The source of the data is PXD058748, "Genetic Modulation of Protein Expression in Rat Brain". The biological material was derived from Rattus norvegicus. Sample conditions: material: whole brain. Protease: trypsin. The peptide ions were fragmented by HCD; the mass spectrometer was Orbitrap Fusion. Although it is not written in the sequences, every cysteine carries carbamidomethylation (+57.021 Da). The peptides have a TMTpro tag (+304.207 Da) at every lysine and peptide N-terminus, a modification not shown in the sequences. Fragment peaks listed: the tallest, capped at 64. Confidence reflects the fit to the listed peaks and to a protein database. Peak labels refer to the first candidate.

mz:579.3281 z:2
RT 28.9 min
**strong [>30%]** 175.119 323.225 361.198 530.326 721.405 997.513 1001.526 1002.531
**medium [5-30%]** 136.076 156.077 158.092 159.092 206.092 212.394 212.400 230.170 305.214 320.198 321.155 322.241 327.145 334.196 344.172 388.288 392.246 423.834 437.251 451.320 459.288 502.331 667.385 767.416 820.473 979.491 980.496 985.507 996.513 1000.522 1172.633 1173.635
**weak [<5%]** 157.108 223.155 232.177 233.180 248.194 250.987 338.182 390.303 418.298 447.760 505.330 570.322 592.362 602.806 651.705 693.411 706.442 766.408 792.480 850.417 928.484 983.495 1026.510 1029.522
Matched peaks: y1 at 175.119, b4 at 721.405, y3 at 437.251, intact tag at 305.214, b5 at 820.473, Imm-Y at 136.076, y1-NH3 at 158.092, b1 at 392.246, y2-NH3 at 321.155, b3 at 592.362, y1-H2O at 157.108, y2 at 338.182, b2 at 505.330, a4 at 693.411, precursor-H2O++ at 570.322, a5 at 792.480, y6 at 766.408
Best candidate: SLSEVYR
Assignment confidence: 98%
Modifications: only the fixed ones
Formula: C45[13C]7H85N11[15N]2O16
Intensity explained: 26%
Bonds covered: 6 of 6
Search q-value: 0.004
Taxon: Rattus norvegicus
Observed mass: 1156.642 Da
Stretches of unproven order: none